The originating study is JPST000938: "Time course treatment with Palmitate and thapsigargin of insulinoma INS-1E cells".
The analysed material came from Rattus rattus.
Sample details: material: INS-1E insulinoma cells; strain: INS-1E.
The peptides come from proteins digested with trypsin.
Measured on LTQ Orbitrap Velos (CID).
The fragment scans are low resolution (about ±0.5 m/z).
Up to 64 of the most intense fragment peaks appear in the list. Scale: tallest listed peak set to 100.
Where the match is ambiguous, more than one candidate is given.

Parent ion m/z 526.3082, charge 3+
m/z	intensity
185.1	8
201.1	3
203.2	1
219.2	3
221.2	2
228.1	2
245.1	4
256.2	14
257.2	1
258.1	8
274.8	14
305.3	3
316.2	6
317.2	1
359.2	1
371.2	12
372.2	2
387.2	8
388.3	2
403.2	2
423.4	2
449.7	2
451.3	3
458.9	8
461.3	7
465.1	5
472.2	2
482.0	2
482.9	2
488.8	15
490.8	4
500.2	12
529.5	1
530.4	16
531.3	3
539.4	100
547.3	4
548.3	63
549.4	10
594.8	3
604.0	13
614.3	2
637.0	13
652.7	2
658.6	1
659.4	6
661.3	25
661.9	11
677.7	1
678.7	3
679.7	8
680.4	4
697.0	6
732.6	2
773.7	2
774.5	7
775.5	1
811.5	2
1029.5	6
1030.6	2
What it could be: {"(+42.01)-AAADEPK(+304.21)PK(+304.21)": "99%"}
PTMs: acetylation on the N-terminus, an iTRAQ 8-plex tag on K7 and an iTRAQ 8-plex tag on K9; Calculated monoisotopic mass: 1575.9082 Da; Precursor mass error: -3.4 ppm; Intensity explained: 67%; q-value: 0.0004; Source protein: Adenosine kinase (Adk, Q64640); Position in protein: 2-10; Order not fixed by the main ion series: none
Labelled peaks:
185.1	8	b2
201.1	3	n/a
203.2	1	n/a
219.2	3	n/a
221.2	2	n/a
228.1	2	n/a
245.1	4	n/a
256.2	14	b3
257.2	1	n/a
258.1	8	n/a
274.8	14	y2^2+
305.3	3	n/a
316.2	6	n/a
317.2	1	n/a
359.2	1	n/a
371.2	12	b4
372.2	2	b4 iso1
387.2	8	n/a
388.3	2	n/a
403.2	2	n/a
423.4	2	n/a
449.7	2	n/a
451.3	3	y1
458.9	8	n/a
461.3	7	n/a
465.1	5	n/a
472.2	2	n/a
482.0	2	n/a
482.9	2	n/a
488.8	15	y8^3+
490.8	4	y3^2+
500.2	12	b5
529.5	1	n/a
530.4	16	y2-H2O
531.3	3	n/a
539.4	100	y4^2+
547.3	4	n/a
548.3	63	y2
549.4	10	y2 iso1
594.8	3	n/a
604.0	13	y5^2+
614.3	2	n/a
637.0	13	n/a
652.7	2	n/a
658.6	1	n/a
659.4	6	n/a
661.3	25	y6^2+
661.9	11	n/a
677.7	1	n/a
678.7	3	n/a
679.7	8	n/a
680.4	4	n/a
697.0	6	y7^2+
732.6	2	n/a
773.7	2	n/a
774.5	7	n/a
775.5	1	n/a
811.5	2	n/a
1029.5	6	b7
1030.6	2	b7 iso1